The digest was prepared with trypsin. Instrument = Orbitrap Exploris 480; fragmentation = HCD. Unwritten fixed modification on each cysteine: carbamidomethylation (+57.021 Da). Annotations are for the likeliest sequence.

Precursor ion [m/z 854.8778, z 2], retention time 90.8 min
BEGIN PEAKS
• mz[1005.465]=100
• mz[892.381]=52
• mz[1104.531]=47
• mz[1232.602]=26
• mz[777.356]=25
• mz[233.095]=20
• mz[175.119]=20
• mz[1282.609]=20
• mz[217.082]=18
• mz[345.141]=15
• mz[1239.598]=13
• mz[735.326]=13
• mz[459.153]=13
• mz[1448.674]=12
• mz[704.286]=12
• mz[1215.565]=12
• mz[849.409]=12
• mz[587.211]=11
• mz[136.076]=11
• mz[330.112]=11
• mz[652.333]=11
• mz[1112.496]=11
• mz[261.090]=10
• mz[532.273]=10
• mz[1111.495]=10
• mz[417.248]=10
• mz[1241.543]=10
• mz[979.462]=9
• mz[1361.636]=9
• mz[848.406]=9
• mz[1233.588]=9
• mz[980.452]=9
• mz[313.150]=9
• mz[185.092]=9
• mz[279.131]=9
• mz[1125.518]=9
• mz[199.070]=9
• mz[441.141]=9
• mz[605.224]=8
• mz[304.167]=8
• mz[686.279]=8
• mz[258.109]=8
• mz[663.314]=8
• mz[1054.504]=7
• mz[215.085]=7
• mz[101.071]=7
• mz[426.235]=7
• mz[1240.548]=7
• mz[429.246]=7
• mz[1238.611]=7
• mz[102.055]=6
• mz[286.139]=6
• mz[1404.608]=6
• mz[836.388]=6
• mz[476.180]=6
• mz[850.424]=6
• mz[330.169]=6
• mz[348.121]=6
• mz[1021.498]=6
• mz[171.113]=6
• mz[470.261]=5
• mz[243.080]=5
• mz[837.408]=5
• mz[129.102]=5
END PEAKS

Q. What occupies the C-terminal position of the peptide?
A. The residue is arginine (R).

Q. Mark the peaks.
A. Q immonium 101.07, a1 102.06, y1 175.12, int. SE-H2O 199.07, int. SE 217.08, a2 233.10, b2-H2O 243.08, int. EQ 258.11, b2 261.09, b3-H2O 330.11, int. SEQ 345.14, b3 348.12, y3 417.25, b4-H2O 459.15, int. EQVL 470.26, int. MSEQ 476.18, y4 532.27, b5-H2O 587.21, b5 605.22, y5 663.31, b6-H2O 686.28, b6 704.29, y6 777.36, y7 892.38, y8 1005.47, y9 1104.53, y10-NH3 1215.57, y10 1232.60, y11 1361.64, y12 1448.67

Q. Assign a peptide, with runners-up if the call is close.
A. EMSEQVLDNMDIER
Confidence: confident, 99%

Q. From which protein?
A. Elongation factor 4 (lepA, Q1MMQ8, Rhizobium johnstonii), residues 46 to 59; the same sequence is also encoded elsewhere (other genes: 1).

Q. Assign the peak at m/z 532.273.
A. The peak at m/z 532.273 belongs to y4, i.e. the last 4 residues (DIER), charge 1+.

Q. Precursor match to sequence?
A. The m/z calculates to 854.8795, so the error is -2.0 ppm.

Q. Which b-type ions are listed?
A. b2, b3, b5 and b6.